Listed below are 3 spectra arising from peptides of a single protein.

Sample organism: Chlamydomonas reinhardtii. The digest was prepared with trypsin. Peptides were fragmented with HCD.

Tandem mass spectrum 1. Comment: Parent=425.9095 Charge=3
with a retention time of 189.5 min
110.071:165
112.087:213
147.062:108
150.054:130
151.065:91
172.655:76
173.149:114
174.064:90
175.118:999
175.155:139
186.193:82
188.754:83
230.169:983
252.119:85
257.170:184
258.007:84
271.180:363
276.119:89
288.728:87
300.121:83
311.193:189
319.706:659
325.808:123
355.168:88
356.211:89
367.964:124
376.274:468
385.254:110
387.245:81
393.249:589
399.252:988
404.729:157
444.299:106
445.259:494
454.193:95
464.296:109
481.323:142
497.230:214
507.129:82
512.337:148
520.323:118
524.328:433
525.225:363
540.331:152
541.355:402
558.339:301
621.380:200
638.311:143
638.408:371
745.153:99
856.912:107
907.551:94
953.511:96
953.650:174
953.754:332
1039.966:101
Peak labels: [(175.118, "y(1)"), (444.299, "y(3)"), (541.355, "y(4)"), (271.180, "y(4)++"), (638.408, "y(5)"), (319.706, "y(5)++"), (454.193, "b(2)"), (525.225, "b(3)"), (638.311, "b(4)"), (524.328, "y(4)-NH3"), (621.380, "y(5)-NH3"), (311.193, "y(5)-NH3++"), (356.211, "b(2)-H3PO4"), (540.331, "b(4)-H3PO4"), (497.230, "a(3)"), (393.249, "p-H3PO4+++"), (464.296, "internal-PPLR"), (112.087, "immonium R-NH3"), (230.169, "cleaved tag")]
First choice: (+229.16)-S(+79.97)GALPPLRR - 99%

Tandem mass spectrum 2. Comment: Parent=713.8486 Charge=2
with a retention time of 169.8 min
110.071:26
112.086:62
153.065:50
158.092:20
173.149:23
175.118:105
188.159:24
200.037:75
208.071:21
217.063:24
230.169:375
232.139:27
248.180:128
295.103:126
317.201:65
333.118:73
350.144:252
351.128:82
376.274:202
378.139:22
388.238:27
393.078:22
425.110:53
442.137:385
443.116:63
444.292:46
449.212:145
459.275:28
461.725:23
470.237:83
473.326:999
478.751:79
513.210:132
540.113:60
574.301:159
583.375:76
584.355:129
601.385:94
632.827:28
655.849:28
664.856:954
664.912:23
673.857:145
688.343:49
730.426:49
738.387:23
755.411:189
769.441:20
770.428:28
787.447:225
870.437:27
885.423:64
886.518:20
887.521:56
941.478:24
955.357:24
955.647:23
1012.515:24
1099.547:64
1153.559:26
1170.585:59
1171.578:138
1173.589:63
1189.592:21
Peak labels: [(175.118, "y(1)"), (232.139, "y(2)"), (444.292, "y(4)"), (317.201, "b(1)"), (388.238, "b(2)"), (459.275, "b(3)"), (574.301, "b(4)"), (688.343, "b(5)"), (158.092, "y(1)-NH3"), (755.411, "y(7)-H3PO4"), (870.437, "y(8)-H3PO4"), (941.478, "y(9)-H3PO4"), (1012.515, "y(10)-H3PO4"), (885.423, "b(7)-H3PO4"), (664.856, "p-H3PO4++"), (112.086, "immonium R-NH3"), (230.169, "cleaved tag")]
First choice: (+229.16)-SAADNQS(+79.97)VLGR - 99%

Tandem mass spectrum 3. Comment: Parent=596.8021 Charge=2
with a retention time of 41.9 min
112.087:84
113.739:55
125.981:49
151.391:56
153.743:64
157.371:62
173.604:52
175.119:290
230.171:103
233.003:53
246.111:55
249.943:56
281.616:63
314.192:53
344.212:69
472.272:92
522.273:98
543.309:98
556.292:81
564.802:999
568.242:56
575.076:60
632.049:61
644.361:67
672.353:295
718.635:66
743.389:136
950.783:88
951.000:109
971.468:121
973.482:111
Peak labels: [(175.119, "y(1)"), (344.212, "b(1)"), (472.272, "b(2)"), (543.309, "b(3)"), (672.353, "b(4)"), (743.389, "b(5)"), (644.361, "a(4)"), (564.802, "p-CH4SO++"), (112.087, "immonium R-NH3"), (230.171, "cleaved tag")]
First choice: (+229.16)-NQAEAM(+15.99)QR - 99%

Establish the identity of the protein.
MIR domain-containing protein (CHLRE_16g665450v5, A0A2K3CTW4).